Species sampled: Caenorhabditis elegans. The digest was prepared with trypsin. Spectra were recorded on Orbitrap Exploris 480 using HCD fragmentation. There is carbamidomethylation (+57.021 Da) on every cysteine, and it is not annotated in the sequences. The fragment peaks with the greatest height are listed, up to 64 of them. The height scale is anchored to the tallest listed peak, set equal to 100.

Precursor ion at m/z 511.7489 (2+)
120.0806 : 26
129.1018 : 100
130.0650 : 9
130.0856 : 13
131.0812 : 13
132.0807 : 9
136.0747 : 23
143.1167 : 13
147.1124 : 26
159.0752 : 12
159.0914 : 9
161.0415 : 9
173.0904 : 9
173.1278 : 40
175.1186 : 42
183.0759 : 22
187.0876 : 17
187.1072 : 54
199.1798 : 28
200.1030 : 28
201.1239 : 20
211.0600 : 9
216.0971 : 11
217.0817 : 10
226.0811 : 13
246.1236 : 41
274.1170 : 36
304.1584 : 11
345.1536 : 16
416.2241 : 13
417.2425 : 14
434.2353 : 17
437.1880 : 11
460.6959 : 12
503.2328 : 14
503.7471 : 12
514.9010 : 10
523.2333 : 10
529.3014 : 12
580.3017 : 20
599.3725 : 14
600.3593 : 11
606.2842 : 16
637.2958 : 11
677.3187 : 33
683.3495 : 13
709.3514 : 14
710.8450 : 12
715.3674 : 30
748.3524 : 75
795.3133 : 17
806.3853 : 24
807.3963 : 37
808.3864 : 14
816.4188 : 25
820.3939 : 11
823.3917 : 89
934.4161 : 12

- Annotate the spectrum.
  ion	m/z
imm. Y	136.0747
y1	175.1186
b2-NH3	183.0759
b2	200.1030
y2	304.1584
y3	417.2425
parent-NH3++	503.2328
y4	580.3017
y5	709.3514
y6	823.3917
y7-NH3	934.4161

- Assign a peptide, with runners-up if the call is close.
  AQNEYLER
Certainty: very high, 99%
Lower-ranked matches: -

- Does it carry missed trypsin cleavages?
  No, none.

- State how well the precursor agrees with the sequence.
  The calculated value is m/z 511.7487, and the resulting error is +0.4 ppm.